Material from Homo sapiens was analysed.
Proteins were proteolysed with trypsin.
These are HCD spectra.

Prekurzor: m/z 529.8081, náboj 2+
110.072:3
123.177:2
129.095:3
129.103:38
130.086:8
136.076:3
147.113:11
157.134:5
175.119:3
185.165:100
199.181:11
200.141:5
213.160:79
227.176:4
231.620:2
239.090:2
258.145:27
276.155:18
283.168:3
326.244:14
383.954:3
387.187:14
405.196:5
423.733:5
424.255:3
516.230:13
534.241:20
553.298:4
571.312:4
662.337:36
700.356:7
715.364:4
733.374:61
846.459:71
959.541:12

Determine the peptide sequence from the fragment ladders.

The 2+ precursor at m/z 529.8081 corresponds to a neutral mass of 1057.602 Da.

Series: y; read from: C-terminus; start: water plus a proton (19.018):
y1 147.113: +128.095 = K
y2 276.155: +129.042 = E
y3 405.196: +129.041 = E
y4 534.241: +129.045 = E
y5 662.337: +128.096 = K
y6 733.374: +71.037 = A
y7 846.459: +113.085 = L/I
y8 959.541: +113.082 = L/I
From the last y ion to the intact peptide (MH+): 99.07 = V

Start at 1.007 (a proton) and follow the b series from the N-terminus:
b2 213.160: +212.153 = a gap consistent with L/I + V
b3 326.244: +113.084 = L/I

The peptide in the match is VLLAKEEEK, at 1057.602 Da by calculation. These steps cannot tell L from I.

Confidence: very strong, 99%
Matched peaks:
- 185.165: a2+
- 213.160: b2+
- 846.459: y7+
- 733.374: y6+
- 129.103: y1-H2O+
- 662.337: y5+
- 258.145: y2-H2O+
- 534.241: y4+
- 276.155: y2+
- 387.187: y3-H2O+
- 326.244: b3+
- 516.230: y4-H2O+
- 959.541: y8+
- 199.181: int LL-CO
- 147.113: y1+
- 130.086: y1-NH3+
- 405.196: y3+
- 423.733: y7++
- 200.141: int AK
- 715.364: y6-H2O+
- 227.176: int LL